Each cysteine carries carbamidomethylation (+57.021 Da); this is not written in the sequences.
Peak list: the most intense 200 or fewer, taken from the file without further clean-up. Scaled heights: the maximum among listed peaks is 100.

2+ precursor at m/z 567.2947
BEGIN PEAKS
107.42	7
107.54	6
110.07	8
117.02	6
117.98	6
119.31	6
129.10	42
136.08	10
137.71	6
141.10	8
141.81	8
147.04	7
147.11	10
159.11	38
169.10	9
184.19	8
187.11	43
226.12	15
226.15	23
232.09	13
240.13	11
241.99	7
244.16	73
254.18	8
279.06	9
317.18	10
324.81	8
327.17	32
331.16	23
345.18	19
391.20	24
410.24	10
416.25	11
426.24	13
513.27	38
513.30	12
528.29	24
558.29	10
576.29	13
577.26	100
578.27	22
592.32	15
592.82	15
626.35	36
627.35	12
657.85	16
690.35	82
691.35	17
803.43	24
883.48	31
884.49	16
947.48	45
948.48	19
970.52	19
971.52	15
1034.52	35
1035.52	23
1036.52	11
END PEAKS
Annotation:
  129.10 y1-H2O
  147.11 y1
  159.11 a2
  169.10 b2-H2O
  187.11 b2
  226.12 b3-H2O
  226.15 y2-H2O
  232.09 internal-SGS
  244.16 y2
  331.16 b4
  345.18 internal-SGSL
  391.20 y3
  426.24 b5-H2O
  513.27 y5-CH4SO
  558.29 precursor-H2O²⁺
  577.26 y5
  578.27 y5 M+1
  626.35 y6-CH4SO
  627.35 y6-CH4SO M+1
  690.35 y6
  691.35 y6 M+1
  803.43 y7
  883.48 y9-CH4SO
  884.49 y9-CH4SO M+1
  947.48 y9
  948.48 y9 M+1
  970.52 y10-CH4SO
  971.52 y10-CH4SO M+1
  1034.52 y10
  1035.52 y10 M+1
  1036.52 y10 M+2
Candidate peptides:
* VSGSLIGEM(+15.99)PK | very strong, 99%
Chemical formula: C48H84N12O17S
Bond coverage: 8 of 10
Protein match: Exporter of the RND superfamily-like protein (Fjoh_0581, A5FME4)
Organism: Flavobacterium johnsoniae
Stretches of unproven order: G3-S4, G7-E8

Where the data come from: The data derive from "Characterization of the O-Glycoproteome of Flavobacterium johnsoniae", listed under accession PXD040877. The sample was prepared from Flavobacterium johnsoniae UW101. Recorded for this sample: strain: UW101; extract: SDS-PAGE gel bands, trypsin digest. The digest was prepared with trypsin. Mass spectrometer: Orbitrap Fusion Lumos.